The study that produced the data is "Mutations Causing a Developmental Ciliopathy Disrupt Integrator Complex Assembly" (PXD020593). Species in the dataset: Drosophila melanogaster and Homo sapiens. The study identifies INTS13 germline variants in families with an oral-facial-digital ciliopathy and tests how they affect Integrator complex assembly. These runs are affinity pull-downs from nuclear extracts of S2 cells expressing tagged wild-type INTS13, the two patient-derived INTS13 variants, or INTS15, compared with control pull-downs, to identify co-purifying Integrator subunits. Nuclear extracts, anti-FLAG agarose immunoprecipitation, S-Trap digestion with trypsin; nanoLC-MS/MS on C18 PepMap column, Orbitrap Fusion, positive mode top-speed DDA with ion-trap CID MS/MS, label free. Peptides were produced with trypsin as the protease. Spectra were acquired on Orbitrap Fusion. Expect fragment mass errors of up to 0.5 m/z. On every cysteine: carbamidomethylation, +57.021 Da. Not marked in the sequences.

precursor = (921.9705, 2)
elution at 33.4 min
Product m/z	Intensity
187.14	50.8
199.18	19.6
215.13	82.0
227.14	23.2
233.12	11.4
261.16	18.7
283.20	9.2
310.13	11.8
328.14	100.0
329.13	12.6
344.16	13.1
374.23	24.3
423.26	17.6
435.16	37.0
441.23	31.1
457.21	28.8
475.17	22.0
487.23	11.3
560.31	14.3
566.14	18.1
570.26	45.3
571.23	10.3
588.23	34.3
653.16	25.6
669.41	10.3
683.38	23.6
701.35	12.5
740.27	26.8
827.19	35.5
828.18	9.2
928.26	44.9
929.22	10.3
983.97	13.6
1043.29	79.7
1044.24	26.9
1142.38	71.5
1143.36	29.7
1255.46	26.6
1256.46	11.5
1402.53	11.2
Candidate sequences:
1. TIILFLVDTSSSMCQK (99%)
Chemical formula: C80H135N19O26S2
Monoisotopic mass: 1841.9267 Da
Mass error: -0.1 ppm
Explained intensity: 80%
Bonds covered: 12 of 15
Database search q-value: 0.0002
Taxon: Drosophila melanogaster
Observed mass: 1841.926 Da
Residues the ladder does not order: T1-I2, C14-K16
Ions assigned: a2 (187.14) | b2 (215.13) | b3-H2O (310.13) | b3 (328.14) | b4-H2O (423.26) | y3 (435.16) | b4 (441.23) | a5 (560.31) | y4 (566.14) | b5-H2O (570.26) | b5-H2O iso1 (571.23) | b5 (588.23) | y5 (653.16) | b6-H2O (683.38) | b6 (701.35) | y6 (740.27) | y7 (827.19) | y7 iso1 (828.18) | y8 (928.26) | y8 iso1 (929.22) | y9 (1043.29) | y9 iso1 (1044.24) | y10 (1142.38) | y10 iso1 (1143.36) | y11 (1255.46) | y11 iso1 (1256.46) | y12 (1402.53)